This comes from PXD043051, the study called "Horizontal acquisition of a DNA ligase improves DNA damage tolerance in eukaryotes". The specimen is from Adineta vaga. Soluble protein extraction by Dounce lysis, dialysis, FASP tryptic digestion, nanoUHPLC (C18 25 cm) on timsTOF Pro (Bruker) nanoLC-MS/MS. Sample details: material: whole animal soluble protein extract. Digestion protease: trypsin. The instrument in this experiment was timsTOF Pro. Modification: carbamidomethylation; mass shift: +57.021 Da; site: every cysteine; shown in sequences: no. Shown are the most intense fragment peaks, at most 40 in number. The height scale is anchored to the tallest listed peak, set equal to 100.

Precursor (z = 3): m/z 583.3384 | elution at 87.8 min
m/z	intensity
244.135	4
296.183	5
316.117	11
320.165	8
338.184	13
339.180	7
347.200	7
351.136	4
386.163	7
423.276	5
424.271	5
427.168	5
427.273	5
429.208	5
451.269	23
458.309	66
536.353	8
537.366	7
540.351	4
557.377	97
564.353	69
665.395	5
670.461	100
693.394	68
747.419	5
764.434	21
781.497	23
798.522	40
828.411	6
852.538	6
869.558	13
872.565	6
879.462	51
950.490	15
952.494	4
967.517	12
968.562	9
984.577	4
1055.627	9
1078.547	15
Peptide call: HISLLEADAQLVGLLR (0.99)
Formula: C78H134N22O23 | Theoretical neutral mass: 1746.9992 Da | Cleavages seen: 10 of 15 | Order not shown by the fragments: H1-S3, G13-R16
Peaks accounted for: 670.461 y6, 557.377 y5, 564.353 b5, 693.394 b6, 458.309 y4, 879.462 b8, 798.522 y7, 781.497 y7-NH3, 451.269 b4, 764.434 b7, 1078.547 b10, 950.490 b9, 869.558 y8, 338.184 b3, 316.117 int EAD, 1055.627 y10, 536.353 a5, 347.200 b6 2+, 852.538 y8-NH3, 665.395 a6, 984.577 y9, 540.351 y5-NH3